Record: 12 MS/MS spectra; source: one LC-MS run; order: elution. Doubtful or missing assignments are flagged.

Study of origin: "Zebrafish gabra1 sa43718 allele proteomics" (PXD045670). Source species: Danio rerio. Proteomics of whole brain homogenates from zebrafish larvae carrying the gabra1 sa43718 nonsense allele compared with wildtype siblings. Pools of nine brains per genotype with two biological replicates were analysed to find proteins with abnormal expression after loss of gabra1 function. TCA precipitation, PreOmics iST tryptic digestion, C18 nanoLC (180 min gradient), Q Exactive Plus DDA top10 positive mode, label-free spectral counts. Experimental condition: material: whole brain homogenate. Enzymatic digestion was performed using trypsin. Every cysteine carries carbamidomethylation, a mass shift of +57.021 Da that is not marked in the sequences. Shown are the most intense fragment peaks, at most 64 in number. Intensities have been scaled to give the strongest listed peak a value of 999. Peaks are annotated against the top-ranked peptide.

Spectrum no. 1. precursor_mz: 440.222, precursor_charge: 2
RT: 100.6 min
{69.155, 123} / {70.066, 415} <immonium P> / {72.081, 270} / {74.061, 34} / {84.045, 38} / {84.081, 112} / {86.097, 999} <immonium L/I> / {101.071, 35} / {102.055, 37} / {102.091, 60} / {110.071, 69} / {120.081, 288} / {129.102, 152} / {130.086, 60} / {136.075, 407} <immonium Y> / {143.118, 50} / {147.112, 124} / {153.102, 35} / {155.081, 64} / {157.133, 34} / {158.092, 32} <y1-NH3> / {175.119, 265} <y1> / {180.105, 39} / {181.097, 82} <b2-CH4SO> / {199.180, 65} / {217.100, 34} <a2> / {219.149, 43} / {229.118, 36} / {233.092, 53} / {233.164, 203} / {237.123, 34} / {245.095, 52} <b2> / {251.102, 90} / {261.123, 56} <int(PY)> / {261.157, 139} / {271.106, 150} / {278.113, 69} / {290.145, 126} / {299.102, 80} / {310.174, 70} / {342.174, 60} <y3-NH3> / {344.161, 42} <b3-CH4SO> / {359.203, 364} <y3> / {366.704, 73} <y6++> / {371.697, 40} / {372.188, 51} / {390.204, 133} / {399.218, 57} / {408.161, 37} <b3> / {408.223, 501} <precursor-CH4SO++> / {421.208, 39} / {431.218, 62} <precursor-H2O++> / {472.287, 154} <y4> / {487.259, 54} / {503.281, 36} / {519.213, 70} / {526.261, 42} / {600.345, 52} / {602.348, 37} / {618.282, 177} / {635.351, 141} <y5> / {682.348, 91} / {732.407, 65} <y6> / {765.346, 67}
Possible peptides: {"M(+15.99)PYIPSR": "very high, 98%"}
Formula: C39H62N10O11S
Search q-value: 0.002
From protein: Fibromodulin (fmoda, Q4V9E0)
Location: 68-74

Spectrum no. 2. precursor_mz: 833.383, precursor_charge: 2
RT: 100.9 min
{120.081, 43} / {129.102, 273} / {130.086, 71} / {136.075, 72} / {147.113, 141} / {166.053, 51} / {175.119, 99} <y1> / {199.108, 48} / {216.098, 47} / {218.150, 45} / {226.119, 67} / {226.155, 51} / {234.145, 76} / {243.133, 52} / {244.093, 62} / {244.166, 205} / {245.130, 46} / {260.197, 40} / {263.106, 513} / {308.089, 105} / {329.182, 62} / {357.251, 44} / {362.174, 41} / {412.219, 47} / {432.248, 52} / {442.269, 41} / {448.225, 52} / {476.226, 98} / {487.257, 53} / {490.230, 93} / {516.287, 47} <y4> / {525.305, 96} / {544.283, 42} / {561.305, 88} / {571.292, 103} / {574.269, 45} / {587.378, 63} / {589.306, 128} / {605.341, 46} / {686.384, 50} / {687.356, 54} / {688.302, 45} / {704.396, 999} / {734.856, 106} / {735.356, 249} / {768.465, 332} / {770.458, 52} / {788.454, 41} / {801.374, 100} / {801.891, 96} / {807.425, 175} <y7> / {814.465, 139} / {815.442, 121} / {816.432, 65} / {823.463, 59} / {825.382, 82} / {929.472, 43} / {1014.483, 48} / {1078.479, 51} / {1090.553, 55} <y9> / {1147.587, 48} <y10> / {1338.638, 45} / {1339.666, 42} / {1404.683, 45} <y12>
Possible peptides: {"M(+15.99)NQEGPWPGHVNQR": "high, 90%"}
Formula: C70H104N24O22S
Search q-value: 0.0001
From protein: AT-rich interactive domain-containing protein 1A (arid1ab, A0A8M9PSC1)
Location: 1459-1472

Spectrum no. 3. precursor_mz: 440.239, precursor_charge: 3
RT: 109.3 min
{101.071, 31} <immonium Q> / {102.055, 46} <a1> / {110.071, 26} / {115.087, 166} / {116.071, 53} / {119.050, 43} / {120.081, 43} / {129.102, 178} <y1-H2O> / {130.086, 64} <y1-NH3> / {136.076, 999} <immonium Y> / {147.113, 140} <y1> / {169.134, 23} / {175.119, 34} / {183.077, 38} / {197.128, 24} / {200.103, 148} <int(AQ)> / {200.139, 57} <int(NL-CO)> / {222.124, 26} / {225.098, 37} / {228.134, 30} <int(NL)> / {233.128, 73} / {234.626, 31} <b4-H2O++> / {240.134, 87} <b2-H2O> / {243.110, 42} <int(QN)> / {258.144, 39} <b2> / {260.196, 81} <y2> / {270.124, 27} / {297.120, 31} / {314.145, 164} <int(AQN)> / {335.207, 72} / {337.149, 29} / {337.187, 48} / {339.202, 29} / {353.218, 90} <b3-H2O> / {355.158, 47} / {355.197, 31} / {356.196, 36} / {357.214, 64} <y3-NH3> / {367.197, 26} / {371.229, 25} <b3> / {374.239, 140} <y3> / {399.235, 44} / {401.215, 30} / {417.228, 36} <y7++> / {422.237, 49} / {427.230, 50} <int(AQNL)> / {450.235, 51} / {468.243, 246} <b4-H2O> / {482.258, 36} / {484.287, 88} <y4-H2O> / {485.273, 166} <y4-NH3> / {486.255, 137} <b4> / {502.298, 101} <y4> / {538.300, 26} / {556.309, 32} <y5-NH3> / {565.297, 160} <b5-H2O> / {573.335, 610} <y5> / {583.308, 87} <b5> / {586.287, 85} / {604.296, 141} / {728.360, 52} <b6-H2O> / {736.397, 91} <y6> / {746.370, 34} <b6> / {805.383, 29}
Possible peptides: {"EKLDPYAQNLK": "very high, 99%"}
Formula: C59H95N15O19
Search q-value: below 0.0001

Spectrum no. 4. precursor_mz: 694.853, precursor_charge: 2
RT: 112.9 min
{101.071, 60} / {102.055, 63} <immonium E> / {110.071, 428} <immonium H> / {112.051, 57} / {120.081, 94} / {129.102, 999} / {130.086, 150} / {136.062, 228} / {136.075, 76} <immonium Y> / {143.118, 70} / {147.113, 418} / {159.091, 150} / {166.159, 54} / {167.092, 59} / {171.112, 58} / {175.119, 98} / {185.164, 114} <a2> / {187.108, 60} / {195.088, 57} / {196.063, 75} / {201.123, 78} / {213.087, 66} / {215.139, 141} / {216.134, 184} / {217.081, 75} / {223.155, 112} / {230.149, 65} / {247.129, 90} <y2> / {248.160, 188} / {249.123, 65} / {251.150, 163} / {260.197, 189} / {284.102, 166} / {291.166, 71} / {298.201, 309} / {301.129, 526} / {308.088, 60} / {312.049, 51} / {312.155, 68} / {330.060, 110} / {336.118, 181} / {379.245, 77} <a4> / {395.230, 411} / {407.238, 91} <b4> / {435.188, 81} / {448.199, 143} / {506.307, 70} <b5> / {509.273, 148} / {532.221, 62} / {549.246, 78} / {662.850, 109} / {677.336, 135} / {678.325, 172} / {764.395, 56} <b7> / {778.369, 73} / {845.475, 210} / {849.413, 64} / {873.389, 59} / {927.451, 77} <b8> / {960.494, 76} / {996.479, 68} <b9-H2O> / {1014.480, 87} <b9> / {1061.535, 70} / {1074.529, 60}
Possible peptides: {"VLGHVEEYSKVE": "moderate, 80%"}

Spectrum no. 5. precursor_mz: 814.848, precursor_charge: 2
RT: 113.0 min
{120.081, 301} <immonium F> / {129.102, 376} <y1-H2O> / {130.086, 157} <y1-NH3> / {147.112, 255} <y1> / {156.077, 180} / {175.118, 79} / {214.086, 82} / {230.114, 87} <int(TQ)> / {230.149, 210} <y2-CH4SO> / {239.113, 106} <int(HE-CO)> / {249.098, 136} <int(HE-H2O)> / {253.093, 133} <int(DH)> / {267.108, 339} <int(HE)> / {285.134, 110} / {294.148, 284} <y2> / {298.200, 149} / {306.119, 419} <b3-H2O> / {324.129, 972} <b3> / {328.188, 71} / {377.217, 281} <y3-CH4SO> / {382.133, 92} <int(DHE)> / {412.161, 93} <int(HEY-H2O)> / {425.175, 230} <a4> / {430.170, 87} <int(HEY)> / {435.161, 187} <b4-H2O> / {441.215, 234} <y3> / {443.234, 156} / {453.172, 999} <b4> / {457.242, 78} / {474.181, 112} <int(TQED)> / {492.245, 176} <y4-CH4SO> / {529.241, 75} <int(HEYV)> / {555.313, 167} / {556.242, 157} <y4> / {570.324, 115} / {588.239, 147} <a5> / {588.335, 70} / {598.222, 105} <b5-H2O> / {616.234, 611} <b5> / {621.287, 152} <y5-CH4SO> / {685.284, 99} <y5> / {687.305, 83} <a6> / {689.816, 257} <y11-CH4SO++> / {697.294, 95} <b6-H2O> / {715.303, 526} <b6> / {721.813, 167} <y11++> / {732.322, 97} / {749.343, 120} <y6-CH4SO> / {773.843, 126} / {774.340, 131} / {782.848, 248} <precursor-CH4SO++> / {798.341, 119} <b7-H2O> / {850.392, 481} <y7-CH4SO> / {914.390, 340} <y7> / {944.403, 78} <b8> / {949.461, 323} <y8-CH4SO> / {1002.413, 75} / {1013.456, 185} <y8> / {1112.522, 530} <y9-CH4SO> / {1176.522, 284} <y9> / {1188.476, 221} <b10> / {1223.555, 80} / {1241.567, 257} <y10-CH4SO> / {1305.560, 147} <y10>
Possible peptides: {"ADHEYVTQEDFM(+15.99)K": "very high, 99%"}
Formula: C70H101N17O26S
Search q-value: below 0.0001
From protein: 26S proteasome regulatory subunit 10B (psmc6, Q6DRD2)
Location: 357-369

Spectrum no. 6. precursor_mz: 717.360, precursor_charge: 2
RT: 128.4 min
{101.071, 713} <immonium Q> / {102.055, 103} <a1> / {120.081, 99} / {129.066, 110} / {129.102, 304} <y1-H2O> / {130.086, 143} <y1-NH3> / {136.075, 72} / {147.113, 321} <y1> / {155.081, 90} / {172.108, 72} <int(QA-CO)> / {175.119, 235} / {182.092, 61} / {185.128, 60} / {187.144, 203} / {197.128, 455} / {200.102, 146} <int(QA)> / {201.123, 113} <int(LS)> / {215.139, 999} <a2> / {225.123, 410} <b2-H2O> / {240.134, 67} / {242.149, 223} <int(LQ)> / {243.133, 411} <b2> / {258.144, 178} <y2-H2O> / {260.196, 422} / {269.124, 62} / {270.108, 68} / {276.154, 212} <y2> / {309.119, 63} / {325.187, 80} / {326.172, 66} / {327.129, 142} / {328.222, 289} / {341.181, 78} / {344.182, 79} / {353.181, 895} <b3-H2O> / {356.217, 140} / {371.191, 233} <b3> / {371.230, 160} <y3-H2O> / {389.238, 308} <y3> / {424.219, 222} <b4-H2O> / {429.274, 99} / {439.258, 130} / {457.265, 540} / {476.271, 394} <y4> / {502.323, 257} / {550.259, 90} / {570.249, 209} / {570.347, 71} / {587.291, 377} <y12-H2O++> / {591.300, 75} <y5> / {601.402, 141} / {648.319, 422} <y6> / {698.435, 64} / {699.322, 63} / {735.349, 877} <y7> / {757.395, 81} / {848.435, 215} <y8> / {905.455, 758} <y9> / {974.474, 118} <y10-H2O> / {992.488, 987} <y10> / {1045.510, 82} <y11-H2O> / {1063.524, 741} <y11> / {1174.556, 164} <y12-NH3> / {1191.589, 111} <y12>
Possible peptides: {"ELQASGLSGDSLEK": "very high, 99%"}
Formula: C59H100N16O25
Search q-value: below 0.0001
From protein: Glucose-6-phosphate isomerase (gpia, A0A8M1PDD1)
Location: 447-460

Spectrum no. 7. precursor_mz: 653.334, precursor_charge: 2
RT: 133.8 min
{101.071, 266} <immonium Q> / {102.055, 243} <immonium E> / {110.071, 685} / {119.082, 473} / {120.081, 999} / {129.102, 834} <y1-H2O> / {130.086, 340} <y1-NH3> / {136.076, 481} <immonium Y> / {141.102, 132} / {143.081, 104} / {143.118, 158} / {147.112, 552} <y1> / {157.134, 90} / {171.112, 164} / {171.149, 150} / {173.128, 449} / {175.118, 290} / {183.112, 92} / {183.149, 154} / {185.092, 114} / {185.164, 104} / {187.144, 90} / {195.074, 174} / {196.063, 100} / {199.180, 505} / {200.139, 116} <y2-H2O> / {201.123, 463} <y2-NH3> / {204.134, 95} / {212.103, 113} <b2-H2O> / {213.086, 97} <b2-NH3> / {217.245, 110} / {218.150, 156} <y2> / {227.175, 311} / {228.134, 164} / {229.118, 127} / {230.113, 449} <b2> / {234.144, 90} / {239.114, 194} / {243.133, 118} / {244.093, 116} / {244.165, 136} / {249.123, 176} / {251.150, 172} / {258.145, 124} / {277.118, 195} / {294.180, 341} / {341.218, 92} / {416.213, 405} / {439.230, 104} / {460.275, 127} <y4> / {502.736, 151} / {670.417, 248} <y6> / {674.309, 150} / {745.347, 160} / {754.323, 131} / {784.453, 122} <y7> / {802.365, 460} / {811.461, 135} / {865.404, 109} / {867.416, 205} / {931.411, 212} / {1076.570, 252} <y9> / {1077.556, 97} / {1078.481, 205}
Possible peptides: {"TQYENPILEAK": "high, 90%"}
Formula: C58H92N14O20
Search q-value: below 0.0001
From protein: Membrane-associated guanylate kinase, WW and PDZ domain-containing protein 1 (magi1b, A0A8M2B284)
Location: 385-395
Likely interfering peptide: LLFEGAGSNPGDK (2+, m/z 652.83): 227.175: b2, 416.213: y4, 674.309: y7, 745.347: y8, 802.365: y9, 931.411: y10, 1078.481: y11

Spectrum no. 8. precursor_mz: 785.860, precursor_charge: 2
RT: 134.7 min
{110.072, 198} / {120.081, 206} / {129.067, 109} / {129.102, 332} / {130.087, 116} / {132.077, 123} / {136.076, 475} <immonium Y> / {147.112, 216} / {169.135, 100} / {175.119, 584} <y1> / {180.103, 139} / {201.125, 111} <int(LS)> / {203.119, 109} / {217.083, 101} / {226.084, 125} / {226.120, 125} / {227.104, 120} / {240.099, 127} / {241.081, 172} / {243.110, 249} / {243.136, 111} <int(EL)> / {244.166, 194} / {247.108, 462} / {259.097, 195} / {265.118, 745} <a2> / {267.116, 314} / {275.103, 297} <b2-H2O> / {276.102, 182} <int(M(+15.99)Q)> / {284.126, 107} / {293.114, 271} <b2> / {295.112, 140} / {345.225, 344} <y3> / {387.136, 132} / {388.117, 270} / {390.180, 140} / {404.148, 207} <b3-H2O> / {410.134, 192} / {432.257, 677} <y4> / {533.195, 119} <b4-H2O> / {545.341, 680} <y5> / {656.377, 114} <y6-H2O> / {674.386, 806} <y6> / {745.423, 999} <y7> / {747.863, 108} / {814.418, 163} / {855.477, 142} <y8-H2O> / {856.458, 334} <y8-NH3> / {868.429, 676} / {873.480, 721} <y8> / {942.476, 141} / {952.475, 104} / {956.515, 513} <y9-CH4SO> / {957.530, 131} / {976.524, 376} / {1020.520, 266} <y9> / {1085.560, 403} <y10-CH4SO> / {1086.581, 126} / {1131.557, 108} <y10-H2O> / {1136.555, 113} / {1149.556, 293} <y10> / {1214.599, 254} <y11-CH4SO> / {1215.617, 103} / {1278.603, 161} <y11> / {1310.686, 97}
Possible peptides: {"EYEEM(+15.99)QAELSGLR": "very high, 99%"}
Formula: C65H103N17O26S
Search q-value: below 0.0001
From protein: Sarcolemma associated protein b isoform X1 (slmapb, A0A8M2B8Z6)
Location: 305-317

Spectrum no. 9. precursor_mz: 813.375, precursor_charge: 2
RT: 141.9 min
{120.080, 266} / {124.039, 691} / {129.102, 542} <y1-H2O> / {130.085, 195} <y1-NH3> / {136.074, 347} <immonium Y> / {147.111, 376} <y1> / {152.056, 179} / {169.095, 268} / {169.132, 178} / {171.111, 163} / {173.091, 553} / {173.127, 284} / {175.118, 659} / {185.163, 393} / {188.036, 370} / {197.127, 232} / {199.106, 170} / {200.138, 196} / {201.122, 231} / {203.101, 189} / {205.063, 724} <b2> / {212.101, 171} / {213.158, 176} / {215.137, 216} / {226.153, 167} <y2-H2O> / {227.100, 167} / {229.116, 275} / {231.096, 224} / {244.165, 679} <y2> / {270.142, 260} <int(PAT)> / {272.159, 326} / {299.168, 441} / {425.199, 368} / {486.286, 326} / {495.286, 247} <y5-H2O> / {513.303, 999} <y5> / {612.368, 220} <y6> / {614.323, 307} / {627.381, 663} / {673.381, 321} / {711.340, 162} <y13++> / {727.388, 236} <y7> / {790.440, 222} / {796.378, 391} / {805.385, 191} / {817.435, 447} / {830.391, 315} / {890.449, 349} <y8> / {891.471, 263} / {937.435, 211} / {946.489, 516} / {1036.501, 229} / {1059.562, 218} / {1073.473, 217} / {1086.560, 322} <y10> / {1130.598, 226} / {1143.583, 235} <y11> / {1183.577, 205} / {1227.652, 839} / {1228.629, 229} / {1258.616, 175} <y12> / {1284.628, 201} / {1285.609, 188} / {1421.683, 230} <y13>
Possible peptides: {"GM(+15.99)YDGPVYDVPATPK": "high, 90%"}
Formula: C73H108N16O24S
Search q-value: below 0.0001
From protein: Dihydropyrimidinase-related protein 1 (crmp1, A0A8M2B701)
Location: 599-613

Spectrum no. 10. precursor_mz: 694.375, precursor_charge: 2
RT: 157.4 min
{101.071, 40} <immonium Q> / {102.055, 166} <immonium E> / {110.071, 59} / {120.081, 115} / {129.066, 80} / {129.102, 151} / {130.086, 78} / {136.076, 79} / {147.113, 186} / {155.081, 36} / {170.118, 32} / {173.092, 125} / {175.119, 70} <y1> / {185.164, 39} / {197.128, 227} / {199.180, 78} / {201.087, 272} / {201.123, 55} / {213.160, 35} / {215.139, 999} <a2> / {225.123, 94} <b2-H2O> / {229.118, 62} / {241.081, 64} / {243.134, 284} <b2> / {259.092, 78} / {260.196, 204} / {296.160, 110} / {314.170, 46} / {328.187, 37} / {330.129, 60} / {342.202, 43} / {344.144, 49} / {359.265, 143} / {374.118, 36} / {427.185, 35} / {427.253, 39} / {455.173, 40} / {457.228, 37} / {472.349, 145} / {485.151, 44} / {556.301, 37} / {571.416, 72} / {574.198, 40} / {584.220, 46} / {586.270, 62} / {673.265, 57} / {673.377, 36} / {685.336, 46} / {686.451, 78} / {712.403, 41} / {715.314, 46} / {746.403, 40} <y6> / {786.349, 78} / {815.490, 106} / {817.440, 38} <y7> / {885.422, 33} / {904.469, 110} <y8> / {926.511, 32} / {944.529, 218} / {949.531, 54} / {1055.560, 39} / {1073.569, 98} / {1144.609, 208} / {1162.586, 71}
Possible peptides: {"LELQSALDTEIR": "high, 90%"}
Formula: C59H102N16O22
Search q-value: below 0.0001
From protein: Serine/threonine-protein kinase MRCK alpha (cdc42bpab, A0AB32TC46)
Location: 886-897

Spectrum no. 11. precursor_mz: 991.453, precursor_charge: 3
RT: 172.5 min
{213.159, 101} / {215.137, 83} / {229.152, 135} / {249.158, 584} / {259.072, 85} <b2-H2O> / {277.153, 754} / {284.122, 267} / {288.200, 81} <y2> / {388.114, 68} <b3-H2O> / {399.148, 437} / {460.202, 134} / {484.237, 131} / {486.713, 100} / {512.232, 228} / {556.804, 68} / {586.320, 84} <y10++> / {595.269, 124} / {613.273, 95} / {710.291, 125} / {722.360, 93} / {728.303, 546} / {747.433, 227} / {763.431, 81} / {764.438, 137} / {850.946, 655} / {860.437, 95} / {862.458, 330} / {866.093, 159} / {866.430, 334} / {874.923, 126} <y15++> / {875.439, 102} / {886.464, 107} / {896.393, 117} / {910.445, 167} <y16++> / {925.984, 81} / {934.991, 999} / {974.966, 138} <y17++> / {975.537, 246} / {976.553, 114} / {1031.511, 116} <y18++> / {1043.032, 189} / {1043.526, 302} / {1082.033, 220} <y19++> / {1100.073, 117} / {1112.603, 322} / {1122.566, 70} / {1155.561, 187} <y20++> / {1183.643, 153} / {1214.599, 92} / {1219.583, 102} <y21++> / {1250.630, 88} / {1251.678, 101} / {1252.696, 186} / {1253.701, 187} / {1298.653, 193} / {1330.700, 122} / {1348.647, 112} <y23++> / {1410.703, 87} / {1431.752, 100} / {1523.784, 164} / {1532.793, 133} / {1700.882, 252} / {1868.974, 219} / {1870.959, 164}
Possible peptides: {"EM(+15.99)EEQFTLEAGNYQDAVGRLEEEIR": "high, 90%"}
Formula: C125H194N34O48S
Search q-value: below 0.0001
From protein: Peripherin (prph, Q502Q7)
Location: 321-345

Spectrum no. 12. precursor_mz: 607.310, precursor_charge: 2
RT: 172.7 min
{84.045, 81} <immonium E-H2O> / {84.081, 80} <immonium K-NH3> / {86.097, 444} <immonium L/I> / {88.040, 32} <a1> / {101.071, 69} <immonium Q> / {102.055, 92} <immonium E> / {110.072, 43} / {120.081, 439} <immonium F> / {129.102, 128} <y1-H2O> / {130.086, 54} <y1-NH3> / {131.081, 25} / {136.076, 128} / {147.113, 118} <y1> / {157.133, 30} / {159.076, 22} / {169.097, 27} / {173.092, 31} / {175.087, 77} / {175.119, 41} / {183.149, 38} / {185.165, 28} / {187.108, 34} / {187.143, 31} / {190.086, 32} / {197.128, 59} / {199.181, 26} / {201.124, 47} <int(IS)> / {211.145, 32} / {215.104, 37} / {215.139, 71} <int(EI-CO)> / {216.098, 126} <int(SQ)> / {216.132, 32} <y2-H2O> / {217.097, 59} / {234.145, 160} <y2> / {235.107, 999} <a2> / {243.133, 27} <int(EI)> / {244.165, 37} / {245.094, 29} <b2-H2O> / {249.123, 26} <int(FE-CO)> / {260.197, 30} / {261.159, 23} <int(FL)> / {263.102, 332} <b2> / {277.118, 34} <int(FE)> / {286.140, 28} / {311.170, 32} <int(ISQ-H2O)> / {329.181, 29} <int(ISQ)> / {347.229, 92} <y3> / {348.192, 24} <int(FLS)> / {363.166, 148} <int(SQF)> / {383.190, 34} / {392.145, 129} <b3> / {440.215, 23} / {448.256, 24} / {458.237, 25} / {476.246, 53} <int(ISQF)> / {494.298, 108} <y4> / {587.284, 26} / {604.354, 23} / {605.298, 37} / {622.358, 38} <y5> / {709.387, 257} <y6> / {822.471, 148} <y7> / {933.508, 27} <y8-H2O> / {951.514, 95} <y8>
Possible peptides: {"DFEISQFLSK": "very high, 99%"}
Formula: C56H84N12O18
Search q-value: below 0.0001